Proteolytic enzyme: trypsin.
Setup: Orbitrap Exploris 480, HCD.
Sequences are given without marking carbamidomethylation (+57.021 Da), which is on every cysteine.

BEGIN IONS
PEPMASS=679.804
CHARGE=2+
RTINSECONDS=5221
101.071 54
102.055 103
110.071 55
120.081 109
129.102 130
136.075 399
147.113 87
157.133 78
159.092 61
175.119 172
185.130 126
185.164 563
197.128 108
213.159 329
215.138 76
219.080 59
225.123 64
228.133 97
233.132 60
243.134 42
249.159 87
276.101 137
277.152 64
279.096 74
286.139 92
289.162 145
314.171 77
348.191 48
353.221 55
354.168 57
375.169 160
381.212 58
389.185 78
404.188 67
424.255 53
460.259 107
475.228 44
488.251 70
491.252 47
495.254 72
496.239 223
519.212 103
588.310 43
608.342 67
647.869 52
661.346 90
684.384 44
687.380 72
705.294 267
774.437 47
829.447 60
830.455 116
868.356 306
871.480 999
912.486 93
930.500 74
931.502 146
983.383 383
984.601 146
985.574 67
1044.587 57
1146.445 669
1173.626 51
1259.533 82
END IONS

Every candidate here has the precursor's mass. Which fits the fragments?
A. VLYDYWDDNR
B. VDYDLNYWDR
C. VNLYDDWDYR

Best fit: A

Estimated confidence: 99%
Peaks accounted for: 175.119 = y1+, 289.162 = y2+, 404.188 = y3+, 519.212 = y4+, 705.294 = y5+, 868.356 = y6+, 983.383 = y7+, 1146.445 = y8+, 1259.533 = y9+, 213.159 = b2+, 491.252 = b4+, 185.164 = a2+, 249.159 = int LY-CO, 277.152 = int LY, 279.096 = int YD, 136.075 = imm. Y, 159.092 = imm. W